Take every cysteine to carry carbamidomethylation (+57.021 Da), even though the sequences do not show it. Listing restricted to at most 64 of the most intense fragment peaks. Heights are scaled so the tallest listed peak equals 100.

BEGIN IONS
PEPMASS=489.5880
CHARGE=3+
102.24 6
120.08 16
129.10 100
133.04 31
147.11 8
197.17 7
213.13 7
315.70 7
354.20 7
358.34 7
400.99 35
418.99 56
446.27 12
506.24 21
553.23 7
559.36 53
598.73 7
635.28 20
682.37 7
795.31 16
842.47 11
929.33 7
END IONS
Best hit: KLGFLICEACGAK
Reliability: firm
Mods: only the fixed ones
Monoisotopic mass: 1465.7421 Da
Error: +0.0 ppm
Share of listed intensity explained: 62%
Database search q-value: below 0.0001
From protein: Translation initiation factor 2 subunit beta (eIF-2B, A0A060HU69)
Protein positions: 123-135
Precursor neutral mass: 1465.742 Da
Residues the ladder does not order: K1-F4, A9-A12
Interpreted peaks: y(1) = 147.11, y(5) = 506.24, y(6) = 635.28, y(7) = 795.31, b(4) = 446.27, b(5) = 559.36, y(1)-H2O = 129.10, Imm-F = 120.08, Imm-C(cam) = 133.04

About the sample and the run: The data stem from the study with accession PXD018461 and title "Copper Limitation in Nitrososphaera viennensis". Taxon: Nitrososphaera viennensis EN76. Conditions of this sample: strain: EN76; material: cells; treatment: copper limitation (TETA chelator); time: 13 days; extract: TRIzol protein extract. The peptides result from digestion with trypsin. Source instrument: Q Exactive Plus. Fragment peaks have been charge-reduced to 1+ wherever their charge could be determined.